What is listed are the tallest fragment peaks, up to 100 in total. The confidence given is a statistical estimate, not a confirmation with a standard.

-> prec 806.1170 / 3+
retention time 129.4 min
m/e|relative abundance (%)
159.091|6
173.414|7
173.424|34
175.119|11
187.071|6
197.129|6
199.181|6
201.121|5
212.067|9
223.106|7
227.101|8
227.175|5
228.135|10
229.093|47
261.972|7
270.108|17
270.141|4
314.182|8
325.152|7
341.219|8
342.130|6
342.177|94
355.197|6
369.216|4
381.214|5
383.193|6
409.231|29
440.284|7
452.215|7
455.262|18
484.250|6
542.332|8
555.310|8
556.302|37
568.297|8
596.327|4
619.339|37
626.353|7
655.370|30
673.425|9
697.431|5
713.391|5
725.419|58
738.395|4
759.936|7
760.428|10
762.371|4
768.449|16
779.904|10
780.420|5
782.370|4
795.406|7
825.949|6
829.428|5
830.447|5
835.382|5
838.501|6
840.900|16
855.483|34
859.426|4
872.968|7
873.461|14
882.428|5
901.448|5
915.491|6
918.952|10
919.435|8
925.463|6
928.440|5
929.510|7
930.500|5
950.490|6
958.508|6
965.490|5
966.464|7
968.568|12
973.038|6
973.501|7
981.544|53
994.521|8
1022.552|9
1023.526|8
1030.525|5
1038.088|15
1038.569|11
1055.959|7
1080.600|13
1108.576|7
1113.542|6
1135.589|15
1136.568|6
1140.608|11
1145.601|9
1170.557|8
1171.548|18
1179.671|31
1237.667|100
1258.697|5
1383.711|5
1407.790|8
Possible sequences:
#1 NNLIPTLKDAVPGDLSLVFPHR - high
PTMs: none | Elemental formula: C110H178N30O31 | Theoretical neutral mass: 2415.3274 Da | Error: +0.7 ppm | Intensity explained: 59% | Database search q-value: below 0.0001 | Precursor neutral mass: 2415.329 Da | Order taken from the database: P5-L7, K8-D9, G13-D14, P20-H21
What each peak is:
  175.119 y1
  187.071 int(DA)
  197.129 int(VP)
  199.181 int(LI-CO)
  201.121 int(LS)
  212.067 b2-NH3
  227.175 int(LI)
  228.135 int(NL)
  229.093 b2
  270.108 int(PGD)
  270.141 y4-NH3^2
  314.182 a3
  325.152 b3-NH3
  341.219 int(NLI)
  342.177 b3
  383.193 int(DAVP)
  409.231 y3
  440.284 int(PTLK)
  455.262 b4
  555.310 int(PTLKD)
  556.302 y4
  619.339 y11^2
  626.353 int(PTLKDA)
  655.370 y5
  768.449 y6
  825.949 y15^2
  855.483 y7
  872.968 b17-NH3^2
  968.568 y8
  973.038 y18-NH3^2
  981.544 y18^2
  1038.088 y19^2
  1080.600 b10
  1140.608 y10
  1179.671 b11
  1237.667 y11
  1407.790 y13

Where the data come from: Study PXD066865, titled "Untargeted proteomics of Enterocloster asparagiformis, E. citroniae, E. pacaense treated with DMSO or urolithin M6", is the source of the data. Experimental condition: material: cell lysate; treatment: vehicle (DMSO); time: 4 h. The proteins had been digested by trypsin. The mass spectrometer used for acquisition was Orbitrap Fusion.